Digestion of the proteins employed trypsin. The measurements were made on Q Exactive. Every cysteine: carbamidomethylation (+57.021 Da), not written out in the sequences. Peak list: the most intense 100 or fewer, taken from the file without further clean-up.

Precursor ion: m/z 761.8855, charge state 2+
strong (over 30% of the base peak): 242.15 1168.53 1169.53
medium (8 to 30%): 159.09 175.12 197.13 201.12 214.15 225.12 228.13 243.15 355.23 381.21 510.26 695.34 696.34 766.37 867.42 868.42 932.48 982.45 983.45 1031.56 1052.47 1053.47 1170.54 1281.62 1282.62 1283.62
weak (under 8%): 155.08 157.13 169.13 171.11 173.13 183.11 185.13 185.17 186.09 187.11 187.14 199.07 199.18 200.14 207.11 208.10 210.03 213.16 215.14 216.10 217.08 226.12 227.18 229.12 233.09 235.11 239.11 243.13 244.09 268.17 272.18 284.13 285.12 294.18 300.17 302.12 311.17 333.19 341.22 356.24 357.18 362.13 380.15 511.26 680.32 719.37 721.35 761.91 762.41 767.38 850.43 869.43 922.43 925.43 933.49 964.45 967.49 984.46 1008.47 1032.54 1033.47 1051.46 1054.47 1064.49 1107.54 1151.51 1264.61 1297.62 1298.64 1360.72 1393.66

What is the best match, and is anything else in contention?
LQIWDTAGQESFK
Assignment confidence: secure, 99%

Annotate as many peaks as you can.
m/z 159.09: immonium W
m/z 186.09: internal-GQ
m/z 199.07: internal-DT-H2O
m/z 207.11: internal-SF-CO
m/z 214.15: a(2)
m/z 217.08: internal-DT
m/z 225.12: b(2)-NH3
m/z 235.11: internal-SF
m/z 242.15: b(2)
m/z 243.15: b(2) isotope
m/z 272.18: internal-IW-CO
m/z 294.18: y(2)
m/z 300.17: internal-IW
m/z 302.12: internal-WD
m/z 355.23: b(3)
m/z 356.24: b(3) isotope
m/z 381.21: y(3)
m/z 510.26: y(4)
m/z 511.26: y(4) isotope
m/z 695.34: y(6)
m/z 696.34: y(6) isotope
m/z 766.37: y(7)
m/z 767.38: y(7) isotope
m/z 867.42: y(8)
m/z 868.42: y(8) isotope
m/z 869.43: y(8) 2nd isotope
m/z 982.45: y(9)
m/z 983.45: y(9) isotope
m/z 984.46: y(9) 2nd isotope
m/z 1168.53: y(10)
m/z 1169.53: y(10) isotope
m/z 1170.54: y(10) 2nd isotope
m/z 1281.62: y(11)
m/z 1282.62: y(11) isotope
m/z 1283.62: y(11) 2nd isotope

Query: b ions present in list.
b2 and b3.

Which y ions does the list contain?
y2, y3, y4, y6, y7, y8, y9, y10 and y11.